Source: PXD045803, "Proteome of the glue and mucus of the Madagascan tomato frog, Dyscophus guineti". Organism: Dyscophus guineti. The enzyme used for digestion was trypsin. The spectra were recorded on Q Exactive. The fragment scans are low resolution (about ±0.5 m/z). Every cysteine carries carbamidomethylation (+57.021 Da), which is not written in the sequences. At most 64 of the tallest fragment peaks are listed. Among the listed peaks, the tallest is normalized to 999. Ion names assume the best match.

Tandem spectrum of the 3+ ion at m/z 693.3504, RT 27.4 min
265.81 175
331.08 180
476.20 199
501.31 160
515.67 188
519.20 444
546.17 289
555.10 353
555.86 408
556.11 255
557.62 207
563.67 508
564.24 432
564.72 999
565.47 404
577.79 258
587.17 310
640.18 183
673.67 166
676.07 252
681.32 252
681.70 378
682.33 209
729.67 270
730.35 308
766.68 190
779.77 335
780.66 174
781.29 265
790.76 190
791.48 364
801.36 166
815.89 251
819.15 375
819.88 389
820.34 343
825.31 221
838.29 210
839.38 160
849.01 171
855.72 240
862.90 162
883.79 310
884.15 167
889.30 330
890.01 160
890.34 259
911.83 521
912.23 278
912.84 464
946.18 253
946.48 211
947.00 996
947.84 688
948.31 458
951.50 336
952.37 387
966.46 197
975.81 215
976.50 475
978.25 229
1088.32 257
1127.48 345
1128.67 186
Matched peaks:
y3	331.08
b9^2+	476.20
y9^2+ or b10-H2O^2+	515.67
b5	519.20
y10^2+	564.72
y13^2+	730.35
y7	801.36
y15^2+	815.89
b8	838.29
y16^2+	889.30
y17^2+	947.00
b9	951.50
b18^2+	966.46
y10	1127.48
y10 M+1	1128.67
Peptide: GKDFATAFLPNN(deam)NNNKPSK
Confidence: 50%
Alternative assignments: GKDFATAFLPN(deam)NNNNKPSK (confidence 25%); GKDFATAFLPNNNN(deam)NKPSK (confidence 5%); GKDFATAFLPNNNNN(deam)KPSK (confidence 5%)
These differ only in where the modification sits.
From protein: PRIT domain-containing protein (A0AAU7BBB6) | Observed mass: 2077.029 Da